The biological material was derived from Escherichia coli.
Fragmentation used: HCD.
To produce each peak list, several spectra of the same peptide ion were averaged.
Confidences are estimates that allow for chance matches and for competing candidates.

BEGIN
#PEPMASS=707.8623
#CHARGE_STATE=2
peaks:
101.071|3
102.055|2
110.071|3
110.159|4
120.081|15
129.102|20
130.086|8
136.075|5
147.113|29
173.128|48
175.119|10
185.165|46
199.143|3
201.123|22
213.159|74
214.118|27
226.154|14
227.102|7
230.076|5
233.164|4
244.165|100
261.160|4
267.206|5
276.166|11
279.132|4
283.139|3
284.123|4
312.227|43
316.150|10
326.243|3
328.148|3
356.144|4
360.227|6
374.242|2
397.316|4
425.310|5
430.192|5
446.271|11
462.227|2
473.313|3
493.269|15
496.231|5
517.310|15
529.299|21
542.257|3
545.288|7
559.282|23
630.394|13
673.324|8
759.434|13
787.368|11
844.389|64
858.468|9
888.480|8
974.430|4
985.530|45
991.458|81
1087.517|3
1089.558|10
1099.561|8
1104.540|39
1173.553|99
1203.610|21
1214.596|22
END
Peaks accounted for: 175.119 [y1], 446.271 [y4], 517.310 [y5], 630.394 [y6], 759.434 [y7], 888.480 [y8], 985.530 [y9], 493.269 [y9++], 1214.596 [y11], 201.123 [b2], 316.150 [b3], 430.192 [b4], 173.128 [a2], 356.144 [int. PEE], 102.055 [imm(E)]
Proposed peptide: TVDNPEEIASALR
Match confidence: 99%
Calculated monoisotopic mass: 1413.7100 Da; Intensity explained: 22%; Stretches of unproven order: T1-V2, S10-L12